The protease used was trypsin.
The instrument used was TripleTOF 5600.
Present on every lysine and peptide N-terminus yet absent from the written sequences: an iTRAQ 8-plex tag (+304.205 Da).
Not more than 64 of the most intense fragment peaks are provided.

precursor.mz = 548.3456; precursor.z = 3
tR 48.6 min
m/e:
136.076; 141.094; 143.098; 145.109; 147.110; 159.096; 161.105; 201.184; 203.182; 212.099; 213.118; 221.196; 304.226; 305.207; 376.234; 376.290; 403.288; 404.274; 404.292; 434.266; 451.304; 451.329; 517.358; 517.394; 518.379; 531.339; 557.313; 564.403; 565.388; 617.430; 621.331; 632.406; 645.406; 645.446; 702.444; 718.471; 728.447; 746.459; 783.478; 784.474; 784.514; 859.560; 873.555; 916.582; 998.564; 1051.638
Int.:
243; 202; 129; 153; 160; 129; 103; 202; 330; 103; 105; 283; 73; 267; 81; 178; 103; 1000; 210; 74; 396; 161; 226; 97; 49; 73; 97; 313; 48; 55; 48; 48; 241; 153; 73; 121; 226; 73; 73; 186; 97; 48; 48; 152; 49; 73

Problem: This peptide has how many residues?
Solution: The peptide has 9 residues.

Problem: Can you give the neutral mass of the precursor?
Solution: The value is 1642.015 Da, the product of (m/z − 1.00728) and 3.

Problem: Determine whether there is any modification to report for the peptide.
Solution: No, there is none to report.

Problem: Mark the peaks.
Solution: 136.076 = imm Y; 305.207 = tag ion; 376.290 = a1; 404.274 = b1; 451.329 = y1; 517.358 = b2; 564.403 = y2; 617.430 = a3; 645.406 = b3; 718.471 = a4; 728.447 = b4-H2O; 746.459 = b4; 784.474 = y4; 859.560 = b5; 916.582 = b6

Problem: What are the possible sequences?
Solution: VLQTLGYLK - 0.99

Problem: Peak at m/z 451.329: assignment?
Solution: m/z 451.329 represents y1, namely the last residue (K), charge 1+.

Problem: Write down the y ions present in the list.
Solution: y1, y2 and y4.